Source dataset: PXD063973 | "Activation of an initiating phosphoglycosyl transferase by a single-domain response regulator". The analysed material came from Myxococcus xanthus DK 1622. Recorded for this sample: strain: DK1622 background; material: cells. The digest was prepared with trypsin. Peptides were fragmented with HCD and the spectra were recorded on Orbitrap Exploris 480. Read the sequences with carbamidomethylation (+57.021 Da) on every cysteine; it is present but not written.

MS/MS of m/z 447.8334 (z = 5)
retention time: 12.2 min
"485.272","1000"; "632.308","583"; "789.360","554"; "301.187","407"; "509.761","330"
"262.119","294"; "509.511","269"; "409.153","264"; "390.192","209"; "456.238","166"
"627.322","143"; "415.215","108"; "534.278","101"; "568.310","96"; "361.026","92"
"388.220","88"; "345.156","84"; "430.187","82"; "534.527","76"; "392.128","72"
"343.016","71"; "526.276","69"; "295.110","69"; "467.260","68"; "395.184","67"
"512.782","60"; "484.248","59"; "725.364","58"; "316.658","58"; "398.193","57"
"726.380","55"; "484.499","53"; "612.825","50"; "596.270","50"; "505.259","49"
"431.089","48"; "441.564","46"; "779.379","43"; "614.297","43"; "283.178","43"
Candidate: TVTHEEVSKEALGGAVTHNQK, 90%
PTMs: none
Intensity explained: 9%
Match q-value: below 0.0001
Source protein: Propionyl-CoA carboxylase beta chain (pccB, Q1DDA0)
Position in protein: 206-226
Order not fixed by the main ion series: T1-K9, E10-A11, G13-A15, H18-K21
Peaks accounted for:
"485.272","1000" ?; "632.308","583" ?; "789.360","554" ?; "301.187","407" ?; "509.761","330" ?
"262.119","294" ?; "509.511","269" ?; "409.153","264" ?; "390.192","209" ?; "456.238","166" y9++
"627.322","143" y5; "415.215","108" ?; "534.278","101" ?; "568.310","96" ?; "361.026","92" ?
"388.220","88" ?; "345.156","84" ?; "430.187","82" ?; "534.527","76" ?; "392.128","72" ?
"343.016","71" ?; "526.276","69" y4; "295.110","69" ?; "467.260","68" ?; "395.184","67" ?
"512.782","60" y10++; "484.248","59" ?; "725.364","58" ?; "316.658","58" ?; "398.193","57" ?
"726.380","55" y6; "484.499","53" ?; "612.825","50" y12++; "596.270","50" ?; "505.259","49" ?
"431.089","48" ?; "441.564","46" ?; "779.379","43" ?; "614.297","43" ?; "283.178","43" ?
Likely interfering peptide: NFM(ox)PSPGK (2+, m/z 447.21): 262.119 is b2, 301.187 is y3, 388.220 is y4, 409.153 is b3, 485.272 is y5, 632.308 is y6, 779.379 is y7